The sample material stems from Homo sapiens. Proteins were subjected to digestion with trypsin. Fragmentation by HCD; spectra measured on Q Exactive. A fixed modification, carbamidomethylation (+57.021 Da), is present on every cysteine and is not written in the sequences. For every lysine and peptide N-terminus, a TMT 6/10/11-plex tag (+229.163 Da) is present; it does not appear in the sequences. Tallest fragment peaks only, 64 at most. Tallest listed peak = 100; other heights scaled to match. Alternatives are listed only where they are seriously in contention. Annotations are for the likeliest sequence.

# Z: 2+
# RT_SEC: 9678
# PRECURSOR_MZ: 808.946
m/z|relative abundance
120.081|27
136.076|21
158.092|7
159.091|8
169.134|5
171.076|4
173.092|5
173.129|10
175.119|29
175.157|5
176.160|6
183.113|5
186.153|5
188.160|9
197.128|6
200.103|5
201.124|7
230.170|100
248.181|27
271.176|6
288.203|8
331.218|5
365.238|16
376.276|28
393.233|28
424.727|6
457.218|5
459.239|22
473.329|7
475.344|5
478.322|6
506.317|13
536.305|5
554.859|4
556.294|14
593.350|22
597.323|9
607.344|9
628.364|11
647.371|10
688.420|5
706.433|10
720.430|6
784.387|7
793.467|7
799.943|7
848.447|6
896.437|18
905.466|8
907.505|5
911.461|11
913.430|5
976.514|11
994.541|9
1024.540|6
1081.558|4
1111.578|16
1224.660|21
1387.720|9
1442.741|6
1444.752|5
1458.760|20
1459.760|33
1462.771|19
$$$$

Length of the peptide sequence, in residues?
A total of 12 residues.

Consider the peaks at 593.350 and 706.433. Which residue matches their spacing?
Observed difference: 113.083. Matching residue: leucine or isoleucine (L/I). Residue mass: 113.084.

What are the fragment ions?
{"175.12": "y1+", "288.20": "y2+", "911.46": "y8+", "1024.54": "y9+", "1111.58": "y10+", "556.29": "y10++", "1224.66": "y11+", "393.23": "b1+", "506.32": "b2+", "593.35": "b3+", "706.43": "b4+", "793.47": "b5+", "907.51": "b6+", "994.54": "b7+", "158.09": "y1-NH3+", "271.18": "y2-NH3+", "688.42": "b4-H2O+", "365.24": "a1+", "478.32": "a2+", "799.94": "precursor-H2O++", "120.08": "Imm-F", "136.08": "Imm-Y", "230.17": "cleaved tag"}

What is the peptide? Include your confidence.
YLSLSNSFTSLR
Confidence: confident
Alternatives: none in contention